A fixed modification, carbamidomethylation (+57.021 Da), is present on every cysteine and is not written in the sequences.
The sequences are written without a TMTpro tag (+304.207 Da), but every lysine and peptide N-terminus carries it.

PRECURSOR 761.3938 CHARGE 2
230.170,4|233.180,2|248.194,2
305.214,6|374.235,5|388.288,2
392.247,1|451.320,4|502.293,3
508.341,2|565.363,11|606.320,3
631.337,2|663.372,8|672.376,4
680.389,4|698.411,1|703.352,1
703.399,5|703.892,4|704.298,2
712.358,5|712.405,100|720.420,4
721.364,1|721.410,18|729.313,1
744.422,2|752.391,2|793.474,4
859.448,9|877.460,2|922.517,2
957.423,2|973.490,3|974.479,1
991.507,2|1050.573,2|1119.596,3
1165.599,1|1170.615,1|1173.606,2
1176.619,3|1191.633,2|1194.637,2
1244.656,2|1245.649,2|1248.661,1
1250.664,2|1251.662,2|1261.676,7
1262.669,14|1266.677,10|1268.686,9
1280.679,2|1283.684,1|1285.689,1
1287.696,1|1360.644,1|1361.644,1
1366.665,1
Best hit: S[Phospho]QELDNK
P(correct): 99%
Mods: phosphorylation on S1; Chemical formula: C49[13C]14H107N12[15N]4O24P; Theoretical neutral mass: 1520.7733 Da; Error: -0.2 ppm; Matched intensity: 51%; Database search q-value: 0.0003; Taxon: Homo sapiens; Order not shown by the fragments: none
Assigned peaks: y1 at 451.320 | y2 at 565.363 | y3 at 680.389 | y4 at 793.474 | y5 at 922.517 | y6 at 1050.573 | b3 at 729.313 | b5 at 957.423 | b2-H3PO4 at 502.293 | b3-H3PO4 at 631.337 | b4-H3PO4 at 744.422 | b5-H3PO4 at 859.448 | b6-H3PO4 at 973.490 | prec-H3PO4²⁺ at 712.405 | prec-H2O²⁺ at 752.391 | tag ion at 305.214

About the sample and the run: Biological source: Homo sapiens. Experimental condition: run type: fraction series; extract: Fe-NTA phosphopeptide enrichment; fraction: 9. The proteins had been digested by trypsin. Which instrument and fragmentation? Orbitrap Ascend and HCD.